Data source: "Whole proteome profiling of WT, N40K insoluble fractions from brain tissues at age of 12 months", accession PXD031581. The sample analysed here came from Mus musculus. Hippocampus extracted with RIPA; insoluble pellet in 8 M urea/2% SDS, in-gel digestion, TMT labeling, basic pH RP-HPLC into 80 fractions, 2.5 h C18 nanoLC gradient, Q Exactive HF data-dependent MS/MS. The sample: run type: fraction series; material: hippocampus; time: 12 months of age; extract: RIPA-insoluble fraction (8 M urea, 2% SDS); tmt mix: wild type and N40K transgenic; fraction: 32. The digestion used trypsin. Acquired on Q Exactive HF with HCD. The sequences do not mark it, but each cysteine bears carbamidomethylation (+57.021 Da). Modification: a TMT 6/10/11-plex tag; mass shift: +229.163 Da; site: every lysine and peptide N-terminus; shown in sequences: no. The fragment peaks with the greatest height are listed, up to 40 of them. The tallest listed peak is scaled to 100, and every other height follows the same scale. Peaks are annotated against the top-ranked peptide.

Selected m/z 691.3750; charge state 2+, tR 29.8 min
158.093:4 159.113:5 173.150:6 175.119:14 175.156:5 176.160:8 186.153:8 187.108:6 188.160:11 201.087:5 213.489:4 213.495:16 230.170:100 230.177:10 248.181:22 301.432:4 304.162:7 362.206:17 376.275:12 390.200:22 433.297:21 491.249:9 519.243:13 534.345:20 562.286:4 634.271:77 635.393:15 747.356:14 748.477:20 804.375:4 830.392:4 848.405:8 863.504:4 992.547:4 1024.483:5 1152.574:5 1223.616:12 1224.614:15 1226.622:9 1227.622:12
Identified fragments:
- y1 +K, 376.275
- y2 +G, 433.297
- y3 +T, 534.345
- y4 +T, 635.393
- y5 +L, 748.477
- y6 +D, 863.504
- y7 +E, 992.547
- b1 +C, 390.200
- b2 +E, 519.243
- b3 +D, 634.271
- b4 +L, 747.356
- b5 +T, 848.405
- b5-H2O, 830.392
- a1, 362.206
- a2, 491.249
- intact tag, 230.170
Top candidate: CEDLTTGK
Posterior probability: 99%
Chemical formula: C52[13C]8H102N12[15N]2O20S; Monoisotopic mass: 1380.7325 Da; Precursor error: +2.2 ppm; Bond coverage: 7 of 7; From protein: Attractin (Atrn, Q9WU60); Position in protein: 1079-1086